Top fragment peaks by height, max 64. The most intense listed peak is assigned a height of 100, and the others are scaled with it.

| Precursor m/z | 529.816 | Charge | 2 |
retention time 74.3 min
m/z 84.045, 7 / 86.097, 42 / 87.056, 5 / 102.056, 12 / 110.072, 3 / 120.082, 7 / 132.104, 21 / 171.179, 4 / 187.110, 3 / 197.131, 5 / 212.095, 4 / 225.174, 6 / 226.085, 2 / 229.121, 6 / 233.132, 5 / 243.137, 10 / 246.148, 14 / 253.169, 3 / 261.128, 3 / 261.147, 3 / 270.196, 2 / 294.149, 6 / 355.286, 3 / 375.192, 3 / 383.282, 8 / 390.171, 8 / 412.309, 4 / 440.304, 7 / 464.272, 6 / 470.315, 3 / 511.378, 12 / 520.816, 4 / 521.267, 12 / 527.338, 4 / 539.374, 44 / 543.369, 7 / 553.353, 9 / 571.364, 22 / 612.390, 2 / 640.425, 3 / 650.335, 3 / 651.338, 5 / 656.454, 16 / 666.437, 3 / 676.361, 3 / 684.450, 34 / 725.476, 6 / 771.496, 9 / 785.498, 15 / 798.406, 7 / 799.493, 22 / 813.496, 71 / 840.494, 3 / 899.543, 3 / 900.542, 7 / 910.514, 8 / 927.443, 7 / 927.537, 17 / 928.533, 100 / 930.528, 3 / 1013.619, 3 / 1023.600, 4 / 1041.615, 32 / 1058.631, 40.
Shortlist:
#1 RLISTLENL | 0.99
Mods: none | Chemical formula: C46H83N13O15 | Calculated mass: 1057.6132 Da | Explained intensity: 51% | Backbone bonds with an ion: 7 of 8 | Protein's organism: Homo sapiens | Stretches of unproven order: R1-L2
Peak labels:
m/z 84.045, 7 <immonium E-H2O> / 86.097, 42 <immonium L/I> / 87.056, 5 <immonium N> / 102.056, 12 <immonium E> / 110.072, 3 <n/a> / 120.082, 7 <n/a> / 132.104, 21 <y1> / 171.179, 4 <n/a> / 187.110, 3 <n/a> / 197.131, 5 <n/a> / 212.095, 4 <n/a> / 225.174, 6 <n/a> / 226.085, 2 <n/a> / 229.121, 6 <y2-NH3> / 233.132, 5 <n/a> / 243.137, 10 <n/a> / 246.148, 14 <y2> / 253.169, 3 <b2-NH3> / 261.128, 3 <n/a> / 261.147, 3 <n/a> / 270.196, 2 <b2> / 294.149, 6 <n/a> / 355.286, 3 <a3> / 375.192, 3 <y3> / 383.282, 8 <b3> / 390.171, 8 <n/a> / 412.309, 4 <n/a> / 440.304, 7 <n/a> / 464.272, 6 <b8++> / 470.315, 3 <b4> / 511.378, 12 <n/a> / 520.816, 4 <precursor-H2O++> / 521.267, 12 <n/a> / 527.338, 4 <n/a> / 539.374, 44 <n/a> / 543.369, 7 <a5> / 553.353, 9 <b5-H2O> / 571.364, 22 <b5> / 612.390, 2 <n/a> / 640.425, 3 <n/a> / 650.335, 3 <n/a> / 651.338, 5 <n/a> / 656.454, 16 <a6> / 666.437, 3 <b6-H2O> / 676.361, 3 <y6> / 684.450, 34 <b6> / 725.476, 6 <n/a> / 771.496, 9 <n/a> / 785.498, 15 <a7> / 798.406, 7 <n/a> / 799.493, 22 <n/a> / 813.496, 71 <b7> / 840.494, 3 <n/a> / 899.543, 3 <a8> / 900.542, 7 <n/a> / 910.514, 8 <b8-NH3> / 927.443, 7 <n/a> / 927.537, 17 <b8> / 928.533, 100 <n/a> / 930.528, 3 <n/a> / 1013.619, 3 <n/a> / 1023.600, 4 <n/a> / 1041.615, 32 <n/a> / 1058.631, 40 <precursor>.

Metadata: Taxonomy: Homo sapiens. The sample: run type: fraction series; strain: SK-N-MC expressing HLA-A*02:01; material: cells; health: Ewing sarcoma; treatment: untreated; extract: HLA class I peptides (bb7.2 immunoprecipitation); fraction: 6. Take into account that no protease digestion was applied to these peptides. Analysis was carried out on Orbitrap Fusion.